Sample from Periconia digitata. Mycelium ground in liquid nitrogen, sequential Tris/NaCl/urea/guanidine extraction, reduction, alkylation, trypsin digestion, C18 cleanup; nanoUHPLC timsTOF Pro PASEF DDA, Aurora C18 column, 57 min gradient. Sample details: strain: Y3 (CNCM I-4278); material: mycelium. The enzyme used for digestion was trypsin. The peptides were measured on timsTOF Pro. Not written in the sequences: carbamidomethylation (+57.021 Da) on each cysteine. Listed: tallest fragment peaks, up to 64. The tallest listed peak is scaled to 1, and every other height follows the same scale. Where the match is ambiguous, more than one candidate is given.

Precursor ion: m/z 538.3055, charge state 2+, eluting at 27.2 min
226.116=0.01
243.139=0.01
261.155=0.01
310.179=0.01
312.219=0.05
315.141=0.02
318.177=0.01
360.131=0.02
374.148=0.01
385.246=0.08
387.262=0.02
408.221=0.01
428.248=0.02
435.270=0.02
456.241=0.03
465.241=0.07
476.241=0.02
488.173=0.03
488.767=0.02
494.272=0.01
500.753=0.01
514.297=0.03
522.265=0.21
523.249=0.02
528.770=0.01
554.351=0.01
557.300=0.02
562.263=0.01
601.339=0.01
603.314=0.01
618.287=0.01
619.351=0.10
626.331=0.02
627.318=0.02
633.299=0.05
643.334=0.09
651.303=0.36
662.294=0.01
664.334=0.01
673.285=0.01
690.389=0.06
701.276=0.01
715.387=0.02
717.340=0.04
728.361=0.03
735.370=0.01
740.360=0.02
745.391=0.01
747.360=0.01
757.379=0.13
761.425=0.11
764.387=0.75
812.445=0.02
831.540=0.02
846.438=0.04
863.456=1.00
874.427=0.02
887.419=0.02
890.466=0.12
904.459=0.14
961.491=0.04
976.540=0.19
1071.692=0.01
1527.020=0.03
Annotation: {"261.16": "y2", "408.22": "y3", "465.24": "y4", "488.77": "y9++", "522.27": "y5", "554.35": "b5", "633.30": "y6-H2O", "651.30": "y6", "747.36": "y7-NH3", "764.39": "y7", "846.44": "y8-NH3", "863.46": "y8", "976.54": "y9"}
Proposed peptides:
- VLVLEGGFNK (confidence 99%)
Modified residues: none
Formula: C50H82N12O14
Intensity explained: 63%
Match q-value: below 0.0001
From protein: Rhodanese domain-containing protein (PDIGIT_LOCUS10201, A0A9W4UMS6)
Taxon: Periconia digitata
Neutral mass: 1074.596 Da
Stretches of unproven order: N9-K10